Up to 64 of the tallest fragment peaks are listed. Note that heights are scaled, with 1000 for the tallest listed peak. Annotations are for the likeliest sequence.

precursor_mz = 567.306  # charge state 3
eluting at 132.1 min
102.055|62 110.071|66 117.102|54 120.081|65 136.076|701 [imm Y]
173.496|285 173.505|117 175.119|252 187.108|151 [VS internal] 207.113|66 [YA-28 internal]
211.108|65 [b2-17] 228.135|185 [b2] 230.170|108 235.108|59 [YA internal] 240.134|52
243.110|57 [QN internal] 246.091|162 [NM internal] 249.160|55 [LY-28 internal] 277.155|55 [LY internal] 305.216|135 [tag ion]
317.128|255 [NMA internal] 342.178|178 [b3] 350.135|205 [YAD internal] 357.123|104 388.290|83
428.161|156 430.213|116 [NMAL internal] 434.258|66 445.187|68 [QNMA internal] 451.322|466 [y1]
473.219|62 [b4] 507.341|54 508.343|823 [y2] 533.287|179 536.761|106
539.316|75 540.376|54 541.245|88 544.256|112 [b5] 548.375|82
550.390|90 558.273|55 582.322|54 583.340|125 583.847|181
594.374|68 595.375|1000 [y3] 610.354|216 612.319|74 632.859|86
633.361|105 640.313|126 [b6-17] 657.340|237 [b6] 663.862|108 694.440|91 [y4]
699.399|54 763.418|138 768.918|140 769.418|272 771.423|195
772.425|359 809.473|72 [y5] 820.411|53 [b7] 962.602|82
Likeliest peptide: VQNMALYADVSGK[TMTpro] (0.99)
Explained intensity: 55%
Backbone bonds with an ion: 11 of 12
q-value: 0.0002
From protein: Translocon-associated protein subunit delta (Ssr4, Q62186)
Taxon: Mus musculus
Measured neutral mass: 1698.896 Da

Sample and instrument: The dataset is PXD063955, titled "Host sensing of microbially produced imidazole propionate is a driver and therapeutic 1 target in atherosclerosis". The biological material was derived from Mus musculus. The protease here was trypsin. Spectra were recorded on Orbitrap Fusion using HCD fragmentation.